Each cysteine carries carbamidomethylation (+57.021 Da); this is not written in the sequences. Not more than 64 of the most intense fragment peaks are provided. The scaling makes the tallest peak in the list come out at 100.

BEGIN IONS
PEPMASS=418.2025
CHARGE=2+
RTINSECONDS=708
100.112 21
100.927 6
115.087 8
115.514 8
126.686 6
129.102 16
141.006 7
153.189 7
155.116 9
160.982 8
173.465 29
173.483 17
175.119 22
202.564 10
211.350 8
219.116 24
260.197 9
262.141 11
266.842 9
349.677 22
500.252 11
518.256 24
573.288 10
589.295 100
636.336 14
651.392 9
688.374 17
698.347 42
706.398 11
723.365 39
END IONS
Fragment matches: 175.119 y1 | 518.256 y4 | 589.295 y5 | 688.374 y6 | 500.252 y4-H2O | 219.116 a2
Interpretation: M(+15.99)VAEVDR [confident, 98%]
Mods: oxidation on M1
Molecular formula: C33H58N10O13S
Theoretical neutral mass: 834.3906 Da
Error: -0.1 ppm
Cleavages seen: 4 of 6
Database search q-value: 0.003
Neutral mass: 834.390 Da
Residues whose order the peaks leave open: E4-D6

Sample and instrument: Origin (species): Schizosaccharomyces japonicus. Recorded for this sample: material: vegetative cells; genotype: Pab2-TurboID fusion; treatment: bait: Pab2-TurboID proximity labeling; extract: streptavidin enrichment of biotinylated proteins. Enzyme used for proteolysis: trypsin. Fragment spectra were generated by HCD and measured on Orbitrap Fusion.